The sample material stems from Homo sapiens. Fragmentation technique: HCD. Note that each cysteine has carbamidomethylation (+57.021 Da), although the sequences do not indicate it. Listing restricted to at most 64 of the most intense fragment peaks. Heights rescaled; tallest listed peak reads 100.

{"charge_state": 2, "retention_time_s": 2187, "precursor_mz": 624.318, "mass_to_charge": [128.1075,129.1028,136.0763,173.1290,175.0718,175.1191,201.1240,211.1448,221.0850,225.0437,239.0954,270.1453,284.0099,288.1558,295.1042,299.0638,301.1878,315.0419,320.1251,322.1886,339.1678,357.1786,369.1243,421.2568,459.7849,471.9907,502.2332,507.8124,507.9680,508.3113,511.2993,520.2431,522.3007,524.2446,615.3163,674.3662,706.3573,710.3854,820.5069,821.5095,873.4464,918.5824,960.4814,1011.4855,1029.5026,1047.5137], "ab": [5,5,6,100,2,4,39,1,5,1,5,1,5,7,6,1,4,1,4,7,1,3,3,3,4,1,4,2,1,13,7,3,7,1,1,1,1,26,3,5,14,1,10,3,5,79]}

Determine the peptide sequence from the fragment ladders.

Precursor: m/z 624.318; charge: 2+; neutral mass: 1246.621 Da.

Reading from the C-terminal end, the y series starts at water plus a proton (19.018):
y1 175.1191: +156.1013 = R
y2 322.1886: +147.0695 = F
y3 421.2568: +99.0682 = V
y4 522.3007: +101.0439 = T
y6 710.3854: +188.0847 = a gap that may be S + T (this step gives no order)
y7 873.4464: +163.0610 = Y
y8 960.4814: +87.0350 = S
y9 1047.5137: +87.0323 = S
Gap between the last y ion and the whole peptide (MH+): 200.12 = a gap that may be L/I + S, or T + V (this step gives no order)

b ladder as read from the N-terminus, with a proton (1.007) as the base:
b2 201.1240: +200.1167 = a gap that may be L/I + S, or T + V (this step gives no order)
b3 288.1558: +87.0318 = S

Sequence with mass gaps: [200.1167 Da]SSY[188.0847 Da]TVFR.

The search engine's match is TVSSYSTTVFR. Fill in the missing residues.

200.1167 = TV (calculated 200.116)
188.0847 = ST (calculated 188.080)
Calculated mass 1246.619 Da; observed 1246.621 Da.

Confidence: 0.99
Annotation: 136.08 [imm. Y], 173.13 [a2], 175.07 [int. SS], 175.12 [y1], 201.12 [b2], 270.15 [b3-H2O], 288.16 [b3], 322.19 [y2], 357.18 [b4-H2O], 421.26 [y3], 520.24 [b5-H2O], 522.30 [y4], 615.32 [prec-H2O 2+], 710.39 [y6], 873.45 [y7], 960.48 [y8], 1029.50 [y9-H2O], 1047.51 [y9]